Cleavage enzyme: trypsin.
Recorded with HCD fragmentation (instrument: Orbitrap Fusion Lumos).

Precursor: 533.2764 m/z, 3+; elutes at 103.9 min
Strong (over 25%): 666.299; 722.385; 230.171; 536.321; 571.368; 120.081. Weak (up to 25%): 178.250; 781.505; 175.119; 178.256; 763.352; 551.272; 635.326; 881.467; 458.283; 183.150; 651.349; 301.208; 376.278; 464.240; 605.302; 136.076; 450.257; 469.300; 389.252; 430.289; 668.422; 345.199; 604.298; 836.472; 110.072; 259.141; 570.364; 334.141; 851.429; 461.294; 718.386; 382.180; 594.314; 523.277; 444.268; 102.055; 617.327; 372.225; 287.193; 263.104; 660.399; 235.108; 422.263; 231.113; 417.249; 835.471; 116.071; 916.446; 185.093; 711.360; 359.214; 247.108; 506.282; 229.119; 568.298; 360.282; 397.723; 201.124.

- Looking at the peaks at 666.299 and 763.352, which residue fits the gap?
  The residue mass of proline (P) is 97.053, which matches the gap of 97.053.

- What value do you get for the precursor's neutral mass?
  Neutral mass = 3 × (m/z − 1.00728) = 1596.807 Da.

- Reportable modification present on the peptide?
  Yes, namely a TMT 6/10/11-plex tag on the N-terminus and dioxidation on M2.

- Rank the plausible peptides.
  [TMT6plex]-AM[Dioxidation]SDPIADFLTR (prob. 90%)

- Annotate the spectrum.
  120.081	immonium F
175.119	y1
230.171	cleaved tag
235.108	int(DF-CO)
259.141	y2-NH3
263.104	int(DF)
301.208	b1
334.141	int(ADF)
372.225	y3-NH3
389.252	y3
464.240	b2
523.277	a3
536.321	y4
551.272	b3
651.349	y5
666.299	b4
722.385	y6
763.352	b5
835.471	y7

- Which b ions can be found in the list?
  b1, b2, b3, b4 and b5.

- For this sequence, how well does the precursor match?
  Since the calculated m/z is 533.2746, the error works out to +3.3 ppm.

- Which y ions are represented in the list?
  y1, y3, y4, y5, y6 and y7.

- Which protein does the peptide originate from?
  Small ribosomal subunit protein uS8 (rpsH, B8G1Y0), residues 2 to 13.